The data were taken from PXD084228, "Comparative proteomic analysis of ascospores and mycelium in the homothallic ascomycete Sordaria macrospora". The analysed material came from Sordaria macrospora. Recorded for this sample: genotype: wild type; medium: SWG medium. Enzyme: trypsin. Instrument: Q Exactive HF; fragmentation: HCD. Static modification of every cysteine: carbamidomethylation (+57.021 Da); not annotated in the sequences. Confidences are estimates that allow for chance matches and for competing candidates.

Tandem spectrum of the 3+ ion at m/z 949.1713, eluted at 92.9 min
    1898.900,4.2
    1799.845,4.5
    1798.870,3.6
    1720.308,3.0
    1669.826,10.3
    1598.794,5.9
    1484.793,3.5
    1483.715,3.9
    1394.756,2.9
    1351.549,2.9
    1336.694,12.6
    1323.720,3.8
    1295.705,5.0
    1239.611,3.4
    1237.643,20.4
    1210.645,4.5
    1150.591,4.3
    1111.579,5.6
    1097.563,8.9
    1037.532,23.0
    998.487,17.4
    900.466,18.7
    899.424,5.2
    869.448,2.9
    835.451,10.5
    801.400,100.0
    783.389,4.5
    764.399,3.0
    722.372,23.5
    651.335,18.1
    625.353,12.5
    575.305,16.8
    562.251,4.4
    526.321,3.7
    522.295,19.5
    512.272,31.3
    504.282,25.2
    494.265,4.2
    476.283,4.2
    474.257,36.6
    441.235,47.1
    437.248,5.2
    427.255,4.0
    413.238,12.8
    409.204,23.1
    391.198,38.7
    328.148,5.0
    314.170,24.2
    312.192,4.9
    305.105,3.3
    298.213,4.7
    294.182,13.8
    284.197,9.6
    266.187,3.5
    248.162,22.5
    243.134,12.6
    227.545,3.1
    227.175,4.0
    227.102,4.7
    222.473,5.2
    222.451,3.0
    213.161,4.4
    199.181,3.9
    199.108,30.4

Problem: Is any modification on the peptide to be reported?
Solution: Yes. To be listed: cyclisation to pyroglutamate on the N-terminus.

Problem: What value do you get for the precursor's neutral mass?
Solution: With 1.00728 as the proton mass, (m/z − 1.00728) × 3 = 2844.492 Da.

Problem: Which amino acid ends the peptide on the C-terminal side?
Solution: Residue: lysine (K).

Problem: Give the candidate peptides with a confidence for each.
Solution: (-17.03)-QVPTLEALLVEADFVSLHVPETPETK, probability 99%

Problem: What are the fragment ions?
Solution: 248.162 -> y2 | 474.257 -> y4 | 575.305 -> y5 | 801.400 -> y7 | 900.466 -> y8 | 1037.532 -> y9 | 1150.591 -> y10 | 1237.643 -> y11 | 1336.694 -> y12 | 1598.794 -> y14 | 1669.826 -> y15 | 1798.870 -> y16 | 409.204 -> b4 | 522.295 -> b5 | 651.335 -> b6 | 722.372 -> b7 | 835.451 -> b8 | 783.389 -> y7-H2O | 1210.645 -> y22-NH3(2+) | 391.198 -> b4-H2O | 504.282 -> b5-H2O | 199.108 -> int PT | 199.181 -> int LL-CO | 213.161 -> int LV | 227.102 -> int PE | 227.175 -> int LL | 243.134 -> int LE | 294.182 -> int PTL-H2O | 298.213 -> int ALL | 312.192 -> int PTL | 314.170 -> int LEA | 328.148 -> int PET | 413.238 -> int LVEA | 427.255 -> int LEAL | 437.248 -> int VSLH | 441.235 -> int PTLE | 512.272 -> int PTLEA | 625.353 -> int PTLEAL

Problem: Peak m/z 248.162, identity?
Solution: The ion y2 accounts for m/z 248.162: the last 2 residues (TK), charge 1+.

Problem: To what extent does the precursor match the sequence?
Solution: The error is +4.3 ppm relative to the theoretical m/z of 949.1672.

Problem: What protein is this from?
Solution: 2-oxoglutarate reductase (SMACR_04507, A0A8S8ZX46), residues 238 to 263.

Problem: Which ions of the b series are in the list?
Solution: b4, b5, b6, b7 and b8.